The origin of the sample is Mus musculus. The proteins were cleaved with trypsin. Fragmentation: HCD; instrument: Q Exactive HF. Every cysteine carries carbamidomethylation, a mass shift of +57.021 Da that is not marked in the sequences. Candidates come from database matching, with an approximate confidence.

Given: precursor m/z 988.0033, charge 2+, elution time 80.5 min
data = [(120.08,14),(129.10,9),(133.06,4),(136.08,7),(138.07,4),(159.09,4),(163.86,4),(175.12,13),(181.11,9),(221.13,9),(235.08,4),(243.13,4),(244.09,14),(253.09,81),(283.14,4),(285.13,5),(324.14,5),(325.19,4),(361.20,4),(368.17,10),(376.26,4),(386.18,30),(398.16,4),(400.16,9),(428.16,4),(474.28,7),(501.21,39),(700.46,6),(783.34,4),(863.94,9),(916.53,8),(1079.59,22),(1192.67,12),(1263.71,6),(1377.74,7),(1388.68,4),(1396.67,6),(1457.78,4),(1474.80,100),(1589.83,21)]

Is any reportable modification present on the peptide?
Negative.

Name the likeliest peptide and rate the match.
TFHDPNAIYSELILWR
Chance of being right: 0.99

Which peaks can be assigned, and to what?
m/z 1474.80: y12
m/z 253.09: internal-HD
m/z 501.21: b4
m/z 386.18: b3
m/z 1079.59: y8
m/z 1589.83: y13
m/z 120.08: immonium F
m/z 175.12: y1
m/z 1192.67: y9
m/z 368.17: b3-H2O
m/z 221.13: a2
m/z 863.94: y14++
m/z 400.16: internal-FHD
m/z 916.53: y7
m/z 1377.74: y11
m/z 136.08: immonium Y
m/z 474.28: y3
m/z 1263.71: y10
m/z 285.13: internal-FH
m/z 361.20: y2
m/z 283.14: internal-PNA
m/z 783.34: b7
m/z 398.16: internal-DPNA
m/z 159.09: immonium W
m/z 1457.78: y12-NH3
m/z 243.13: internal-EL

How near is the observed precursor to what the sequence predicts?
Compared with the calculated m/z (988.0072), the error amounts to -4.0 ppm.